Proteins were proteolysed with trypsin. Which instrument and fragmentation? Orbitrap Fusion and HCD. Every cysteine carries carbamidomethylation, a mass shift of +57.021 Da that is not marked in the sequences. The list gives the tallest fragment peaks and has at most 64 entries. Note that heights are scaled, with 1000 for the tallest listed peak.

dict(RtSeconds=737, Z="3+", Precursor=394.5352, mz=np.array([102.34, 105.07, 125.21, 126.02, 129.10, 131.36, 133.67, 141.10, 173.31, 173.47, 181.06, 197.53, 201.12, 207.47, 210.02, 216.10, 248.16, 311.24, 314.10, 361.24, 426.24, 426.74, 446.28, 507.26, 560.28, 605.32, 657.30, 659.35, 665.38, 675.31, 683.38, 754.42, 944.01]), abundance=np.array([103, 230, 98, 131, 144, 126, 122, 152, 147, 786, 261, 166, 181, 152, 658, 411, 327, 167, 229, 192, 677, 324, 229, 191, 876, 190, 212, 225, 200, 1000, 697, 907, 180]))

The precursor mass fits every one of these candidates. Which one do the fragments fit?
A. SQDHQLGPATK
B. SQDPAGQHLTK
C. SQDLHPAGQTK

The peptide is SQDPAGQHLTK (B). How many b and y ions does each candidate match? 3 for A, 6 for B and 3 for C.

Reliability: almost certain
Peak labels: 248.16 is y2, 361.24 is y3, 683.38 is y6, 754.42 is y7, 426.24 is y8^2, 216.10 is b2, 129.10 is y1-18, 665.38 is y6-18, 314.10 is b3-17